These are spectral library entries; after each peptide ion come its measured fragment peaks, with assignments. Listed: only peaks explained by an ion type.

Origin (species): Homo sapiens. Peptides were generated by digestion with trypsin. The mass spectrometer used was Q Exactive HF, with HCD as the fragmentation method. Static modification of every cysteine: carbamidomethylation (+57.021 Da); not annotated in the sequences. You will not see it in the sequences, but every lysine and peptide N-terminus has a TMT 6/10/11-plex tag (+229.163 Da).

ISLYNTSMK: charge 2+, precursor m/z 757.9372
136.076 [7] = imm(Y)
230.170 [100] = cleaved tag
315.259 [21] = a1
343.254 [20] = b1
376.275 [23] = y1
402.292 [4] = a2
412.275 [4] = b2-H2O
430.286 [26] = b2
507.316 [8] = y2
515.376 [9] = a3
525.360 [4] = b3-H2O
543.370 [16] = b3
594.349 [12] = y3
678.439 [4] = a4
695.396 [10] = y4
706.433 [8] = b4
792.413 [3] = y5-NH3
809.439 [10] = y5
820.476 [10] = b5
921.526 [3] = b6
972.502 [10] = y6
1008.556 [3] = b7
1172.618 [10] = y8
Match confidence: 0.99

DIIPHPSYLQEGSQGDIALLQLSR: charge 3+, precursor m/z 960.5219
110.072 [20] = imm(H)
136.076 [14] = imm(Y)
157.097 [4] = PS-CO internal
167.082 [9] = PS-H2O internal
175.119 [8] = y1
185.092 [10] = PS internal
207.124 [12] = PH-CO internal
230.170 [20] = cleaved tag
235.119 [11] = PH internal
242.150 [5] = LQ internal
330.145 [14] = PSY-H2O internal
345.197 [27] = b1
348.155 [12] = PSY internal
403.242 [19] = b5++
430.286 [11] = a2
458.281 [46] = b2
486.280 [16] = b7-H2O++
495.285 [13] = b7++
503.294 [5] = y4
543.370 [8] = a3
567.811 [12] = b8-H2O++
571.365 [100] = b3
576.816 [5] = b8++
616.378 [7] = y5
633.359 [5] = b9++
668.418 [12] = b4
729.461 [6] = y6
777.482 [12] = a5
800.499 [9] = y7
805.477 [36] = b5
913.583 [19] = y8
1085.631 [10] = y10
1357.744 [14] = y13
1486.785 [8] = y14
Match confidence: 0.99